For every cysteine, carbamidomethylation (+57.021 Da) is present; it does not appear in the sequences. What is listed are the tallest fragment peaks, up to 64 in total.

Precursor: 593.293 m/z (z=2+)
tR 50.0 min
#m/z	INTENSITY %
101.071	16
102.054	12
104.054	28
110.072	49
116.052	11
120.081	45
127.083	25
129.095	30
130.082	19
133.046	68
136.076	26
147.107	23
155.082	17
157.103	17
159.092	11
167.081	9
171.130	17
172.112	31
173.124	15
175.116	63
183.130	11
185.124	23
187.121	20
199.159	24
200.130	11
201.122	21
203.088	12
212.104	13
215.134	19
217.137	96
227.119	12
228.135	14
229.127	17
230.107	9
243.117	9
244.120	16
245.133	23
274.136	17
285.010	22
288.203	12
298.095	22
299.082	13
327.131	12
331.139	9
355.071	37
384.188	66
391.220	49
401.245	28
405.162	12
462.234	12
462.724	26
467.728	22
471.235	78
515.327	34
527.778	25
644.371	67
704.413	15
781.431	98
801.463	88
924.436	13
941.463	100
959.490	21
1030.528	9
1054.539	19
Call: MLCHENLIR, probability 0.90
Modified residues: only the fixed ones
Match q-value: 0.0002
From protein: Serine protease inhibitor Kazal-type 5 (SPINK5, Q9NQ38)
Protein positions: 1026-1034
Protein's organism: Homo sapiens
Precursor neutral mass: 1184.571 Da
Peptide ends: one end was not made by the enzyme
Annotated peaks:
175.116	y(1)
288.203	y(2)
515.327	y(4)
644.371	y(5)
781.431	y(6)
391.220	y(6)^2+
941.463	y(7)
471.235	y(7)^2+
1054.539	y(8)
527.778	y(8)^2+
245.133	b(2)
405.162	b(3)
924.436	y(7)-NH3
462.234	y(7)-H2O^2+
462.724	y(7)-NH3^2+
227.119	b(2)-H2O
327.131	b(5)-H2O^2+
217.137	a(2)
228.135	internal NL
298.095	internal CH
102.054	immonium E
104.054	immonium M
110.072	immonium H

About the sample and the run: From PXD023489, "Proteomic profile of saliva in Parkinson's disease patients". Sample species: Homo sapiens. The study asks whether the salivary proteome differs between Parkinson's disease patients and age- and sex-matched healthy controls, as a potential source of biomarkers. Saliva from 24 patients and 15 controls was analysed by label-free LC-MS/MS, and upstream regulators were predicted. Sample details: material: saliva. The enzyme used for digestion was trypsin. Mass spectrometer: Q Exactive.